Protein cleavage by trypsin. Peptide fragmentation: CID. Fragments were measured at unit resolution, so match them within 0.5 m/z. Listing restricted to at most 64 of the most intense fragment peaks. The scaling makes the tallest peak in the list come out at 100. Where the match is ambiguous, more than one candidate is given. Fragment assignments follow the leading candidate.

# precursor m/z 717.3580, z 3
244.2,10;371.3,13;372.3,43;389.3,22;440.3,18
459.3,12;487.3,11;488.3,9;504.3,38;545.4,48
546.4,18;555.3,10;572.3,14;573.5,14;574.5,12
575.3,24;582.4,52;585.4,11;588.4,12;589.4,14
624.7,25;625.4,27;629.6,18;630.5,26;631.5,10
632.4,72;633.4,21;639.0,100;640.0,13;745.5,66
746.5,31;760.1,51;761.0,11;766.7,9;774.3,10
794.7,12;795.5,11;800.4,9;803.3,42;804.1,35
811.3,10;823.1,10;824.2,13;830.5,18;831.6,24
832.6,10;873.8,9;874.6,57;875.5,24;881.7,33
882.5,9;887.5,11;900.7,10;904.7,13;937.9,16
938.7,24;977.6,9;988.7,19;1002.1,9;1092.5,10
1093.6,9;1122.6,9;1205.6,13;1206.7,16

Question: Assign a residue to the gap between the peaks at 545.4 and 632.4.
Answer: The residue mass of serine (S) is 87.0, which matches the gap of 87.0.

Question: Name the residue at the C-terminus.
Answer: Arginine, i.e. R.

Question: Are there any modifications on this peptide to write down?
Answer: Yes, list oxidation on M3 and oxidation on M8.

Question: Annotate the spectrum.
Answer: 389.3 y_3; 545.4 y_5; 632.4 y_6; 745.5 y_7; 874.6 y_8; 582.4 b_9++; 639.0 b_10++; 760.1 b_12++; 803.3 b_13++; 881.7 b_15++; 937.9 b_16++; 988.7 b_17++; 371.3 y_3-H2O; 823.1 b_14-H2O++; 546.4 y_5 isotope; 633.4 y_6 isotope; 746.5 y_7 isotope; 875.5 y_8 isotope

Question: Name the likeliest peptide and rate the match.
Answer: VFM[Oxidation]HLEEM[Oxidation]NLEISGVITR (0.99)

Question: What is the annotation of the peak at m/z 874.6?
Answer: You are looking at y_8 at m/z 874.6, which corresponds to the last 8 residues (EISGVITR), charge 1+.

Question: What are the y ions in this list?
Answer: y3, y5, y6, y7 and y8.

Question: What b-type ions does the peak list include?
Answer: b9, b10, b12, b13, b15, b16 and b17.

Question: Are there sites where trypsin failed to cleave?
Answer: None present.